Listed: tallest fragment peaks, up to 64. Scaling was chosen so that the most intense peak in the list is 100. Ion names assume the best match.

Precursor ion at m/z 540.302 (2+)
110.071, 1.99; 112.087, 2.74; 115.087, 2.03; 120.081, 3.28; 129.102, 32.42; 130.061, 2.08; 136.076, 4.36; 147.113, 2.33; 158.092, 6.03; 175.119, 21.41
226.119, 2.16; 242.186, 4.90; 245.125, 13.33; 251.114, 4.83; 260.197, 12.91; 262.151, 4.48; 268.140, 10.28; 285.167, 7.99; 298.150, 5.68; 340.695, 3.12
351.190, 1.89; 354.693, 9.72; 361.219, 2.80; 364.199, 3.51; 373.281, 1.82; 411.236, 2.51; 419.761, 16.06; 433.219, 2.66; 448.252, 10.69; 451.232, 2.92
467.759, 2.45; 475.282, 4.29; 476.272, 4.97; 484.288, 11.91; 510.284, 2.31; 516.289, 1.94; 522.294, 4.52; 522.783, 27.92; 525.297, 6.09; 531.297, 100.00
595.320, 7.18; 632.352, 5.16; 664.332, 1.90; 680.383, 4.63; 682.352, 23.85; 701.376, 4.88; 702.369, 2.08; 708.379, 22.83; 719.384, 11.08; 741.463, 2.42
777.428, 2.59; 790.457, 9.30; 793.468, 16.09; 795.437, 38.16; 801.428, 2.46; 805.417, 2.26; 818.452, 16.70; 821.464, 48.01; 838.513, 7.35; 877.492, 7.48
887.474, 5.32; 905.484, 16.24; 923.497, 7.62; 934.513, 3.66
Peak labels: 175.119 is y(1); 262.151 is y(2); 361.219 is y(3); 448.252 is y(4); 595.320 is y(5); 682.352 is y(6); 795.437 is y(7); 476.272 is y(8)^2+; 285.167 is b(2); 632.352 is b(5); 719.384 is b(6); 818.452 is b(7); 905.484 is b(8); 158.092 is y(1)-17; 245.125 is y(2)-17; 777.428 is y(7)-18; 934.513 is y(8)-17; 467.759 is y(8)-17^2+; 268.140 is b(2)-17; 701.376 is b(6)-18; 351.190 is b(6)-18^2+; 801.428 is b(7)-17; 887.474 is b(8)-18; 790.457 is a(7); 877.492 is a(8); 531.297 is precursor-18^2+; 112.087 is Imm-R-17; 120.081 is Imm-F
Possible identities:
1. QRLSFSVSR, 99%
Chemical formula: C46H78N16O14 | Share of listed intensity explained: 54% | Bonds covered: 8 of 8 | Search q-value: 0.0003 | Protein's organism: Homo sapiens | Neutral mass: 1078.589 Da | Order not shown by the fragments: none

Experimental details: In terms of species, the sample is from Homo sapiens. HLA-I immunoprecipitation from isolated hepatocytes; peptides eluted with 0.15% TFA, 10 kDa filtered, C18/HLB desalted; nanoLC (50 cm C18, 2 h gradient) on Orbitrap Fusion Lumos, positive mode, DDA with HCD fragmentation. Sample details: extract: HLA-I bound peptides (immunoprecipitation). No protease was used to prepare these peptides. How were the spectra acquired? On Orbitrap Fusion Lumos, using HCD.